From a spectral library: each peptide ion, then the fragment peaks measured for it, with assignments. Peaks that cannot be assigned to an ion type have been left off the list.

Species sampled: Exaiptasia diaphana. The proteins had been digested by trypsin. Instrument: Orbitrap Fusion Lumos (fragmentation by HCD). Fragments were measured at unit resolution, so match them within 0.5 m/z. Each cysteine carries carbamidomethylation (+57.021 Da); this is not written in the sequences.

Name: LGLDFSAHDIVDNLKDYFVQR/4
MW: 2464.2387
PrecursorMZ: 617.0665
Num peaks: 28
120.15 32 immonium F
136.09 17 immonium Y
143.11 36 a2
171.13 31 b2
175.14 16 y1
286.15 22 y2-17
402.24 11 y3
478.38 19 y7^2+
535.43 14 b10^2+
549.39 17 y4
588.33 25 y14^3+
649.37 11 y10^2+
699.54 14 b13^2+
712.49 34 y5
713.49 16 y5 isotope
728.43 86 y18^3+
755.64 15 y12^2+
766.01 44 y19^3+
784.96 100 y20^3+
813.14 30 y13^2+
827.43 63 y6
828.44 41 y6 isotope
881.71 46 y14^2+
917.31 24 y15^2+
955.53 34 y7
960.75 45 y16^2+
1033.93 12 y17^2+
1091.90 22 y18^2+
Confidence in the match: near certain

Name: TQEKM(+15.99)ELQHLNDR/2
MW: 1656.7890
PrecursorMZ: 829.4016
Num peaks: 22
175.17 76 y1
230.13 73 b2
342.22 32 b3-17
359.25 27 b3
404.20 34 y3
517.36 53 y4
586.33 25 y9^2+
637.42 20 y5-17
650.50 27 y10^2+
654.41 100 y5
655.38 41 y5 isotope
715.08 35 y11^2+
763.44 19 b6
765.45 25 y6-17
782.43 73 y6
783.58 31 y6 isotope
820.71 50 precursor-18^2+
895.52 76 y7
896.58 24 y7 isotope
1024.59 81 y8
1025.59 34 y8 isotope
1171.65 41 y9
Confidence in the match: near certain

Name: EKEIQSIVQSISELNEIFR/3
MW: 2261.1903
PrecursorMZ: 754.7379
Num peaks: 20
120.16 91 immonium F
175.20 20 y1
258.18 16 b2
528.28 16 b9^2+
628.35 15 b5 or b11^2+
678.44 35 y5
679.48 19 y5 isotope
715.46 18 b6
736.45 17 b13^2+
774.40 19 y13^2+ or y6-17
791.44 33 y6
810.46 17 b7-18
828.53 26 b7
920.53 29 y7
927.53 16 b8
1007.55 100 y8
1008.58 66 y8 isotope
1120.59 18 y9
1207.70 19 y10
1208.70 18 y10 isotope
Confidence in the match: near certain

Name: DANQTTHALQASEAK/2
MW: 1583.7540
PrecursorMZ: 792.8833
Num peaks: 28
147.27 92 y1
187.28 39 b2
200.32 41 y2-18
201.30 71 y2-17
218.31 100 y2
301.31 46 b3
347.34 37 y3
429.31 41 b4
434.38 57 y4
505.47 58 y5
616.31 40 y6-17
633.41 62 y6
684.52 46 b13^2+
699.88 48 y13^2+
735.48 43 y14^2+
746.52 58 y7
768.51 40 b7
783.80 61 precursor-18^2+
817.55 78 y8
839.44 60 b8
952.54 63 b9
954.60 88 y9
955.57 44 y9 isotope
1055.63 74 y10
1056.64 39 y10 isotope
1080.62 49 b10
1156.69 64 y11
1157.68 41 y11 isotope
Confidence in the match: near certain

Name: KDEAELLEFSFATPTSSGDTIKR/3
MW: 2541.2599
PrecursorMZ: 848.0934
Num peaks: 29
120.17 47 immonium F
175.16 13 y1
244.17 10 b2
517.41 16 y4
531.50 37 y10^2+
573.27 19 b5
686.43 16 b6
689.44 13 y6
776.57 13 y7
777.51 8 y7 isotope
799.46 18 b7
831.58 8 b15-18^2+
840.51 9 b15^2+
842.47 8 precursor-18^3+
863.55 27 y8
864.53 14 y8 isotope
928.52 20 b8
929.53 15 b8 isotope
964.54 17 y9
965.55 13 y9 isotope
1043.62 9 y10-18
1061.63 100 y10
1062.63 62 y10 isotope
1075.57 14 b9
1076.56 12 b9 isotope
1144.59 19 b10-18
1145.63 15 b10-18 isotope
1162.63 27 b10 or y11
1233.72 12 y12
Confidence in the match: near certain